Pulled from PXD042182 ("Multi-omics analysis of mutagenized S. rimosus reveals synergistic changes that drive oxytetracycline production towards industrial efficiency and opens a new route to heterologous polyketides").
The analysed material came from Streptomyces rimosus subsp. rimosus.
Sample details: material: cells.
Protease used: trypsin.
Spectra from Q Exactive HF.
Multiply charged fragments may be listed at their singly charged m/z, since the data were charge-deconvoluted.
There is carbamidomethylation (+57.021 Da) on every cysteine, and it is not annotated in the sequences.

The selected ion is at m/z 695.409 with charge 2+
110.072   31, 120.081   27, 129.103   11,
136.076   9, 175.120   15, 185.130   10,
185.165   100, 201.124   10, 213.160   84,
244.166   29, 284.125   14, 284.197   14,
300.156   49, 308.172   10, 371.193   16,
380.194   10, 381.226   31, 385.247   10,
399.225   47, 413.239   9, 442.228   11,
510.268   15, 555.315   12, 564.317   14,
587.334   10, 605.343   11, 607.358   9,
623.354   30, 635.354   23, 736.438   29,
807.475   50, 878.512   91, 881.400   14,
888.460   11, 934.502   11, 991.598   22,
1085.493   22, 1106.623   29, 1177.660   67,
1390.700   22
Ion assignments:
244.17	y2+ +PK
381.23	y3+ +H
510.27	y4+ +E
623.35	y5+ +L
736.44	y6+ +I
807.48	y7+ +A
878.51	y8+ +A
991.60	y9+ +I
1106.62	y10+ +D
1177.66	y11+ +A
213.16	b2+ +VL
284.20	b3+ +A
399.23	b4+ +D
129.10	y1-H2O+
605.34	y5-H2O+
185.17	a2+
185.13	int LA
300.16	int LAD
371.19	int ADIA
380.19	int LEH
413.24	int LADI
110.07	H immonium
Peptide: VLADIAAILEHPK
Certainty: 99%
Backbone bonds with an ion: 10 of 12
Protein match: Dihydrolipoamide acetyltransferase component of pyruvate dehydrogenase complex (pdhC, A0ABY3Z3B4)
Position in protein: 459-471
Observed mass: 1388.803 Da